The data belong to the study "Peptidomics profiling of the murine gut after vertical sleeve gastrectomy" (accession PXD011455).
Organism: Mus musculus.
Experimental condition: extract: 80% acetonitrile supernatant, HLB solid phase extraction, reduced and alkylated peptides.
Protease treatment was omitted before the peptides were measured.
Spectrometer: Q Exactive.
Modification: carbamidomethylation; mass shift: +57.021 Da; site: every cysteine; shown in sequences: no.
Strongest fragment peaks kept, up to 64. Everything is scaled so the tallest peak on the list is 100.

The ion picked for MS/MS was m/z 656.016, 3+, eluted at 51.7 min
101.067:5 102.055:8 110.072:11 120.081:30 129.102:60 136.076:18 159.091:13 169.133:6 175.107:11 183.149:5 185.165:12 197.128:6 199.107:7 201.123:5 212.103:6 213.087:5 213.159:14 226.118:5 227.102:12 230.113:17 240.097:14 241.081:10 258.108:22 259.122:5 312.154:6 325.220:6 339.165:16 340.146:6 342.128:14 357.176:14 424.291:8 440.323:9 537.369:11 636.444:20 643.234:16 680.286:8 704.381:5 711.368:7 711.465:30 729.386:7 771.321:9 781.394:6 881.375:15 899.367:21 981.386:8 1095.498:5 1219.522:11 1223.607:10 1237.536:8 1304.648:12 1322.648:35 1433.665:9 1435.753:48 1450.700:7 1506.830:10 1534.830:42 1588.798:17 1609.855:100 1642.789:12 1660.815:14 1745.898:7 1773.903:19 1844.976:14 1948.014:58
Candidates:
1. QEVPEDWDKQPVKVLVG 90%
Formula: C89H140N22O28; Calculated monoisotopic mass: 1965.0207 Da; Explained intensity: 38%; Bond coverage: 3 of 16; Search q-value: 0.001; Source protein: Protein disulfide-isomerase (P4hb, P09103); Observed mass: 1965.026 Da
Identified fragments: 175.107 (y_2) | 1609.855 (y_14) | 258.108 (b_2) | 357.176 (b_3) | 240.097 (b_2-H2O) | 241.081 (b_2-NH3) | 339.165 (b_3-H2O) | 340.146 (b_3-NH3) | 680.286 (b_6-H2O) | 981.386 (b_8-H2O) | 1237.536 (b_10-H2O) | 1433.665 (b_12-H2O) | 1660.815 (b_14-H2O) | 1773.903 (b_15-H2O) | 230.113 (a_2) | 325.220 (internal PVK) | 342.128 (internal PED) | 424.291 (internal PVKV) | 440.323 (internal VKVL) | 636.444 (internal PVKVLV) | 643.234 (internal PEDWD) | 102.055 (Imm-E) | 159.091 (Imm-W)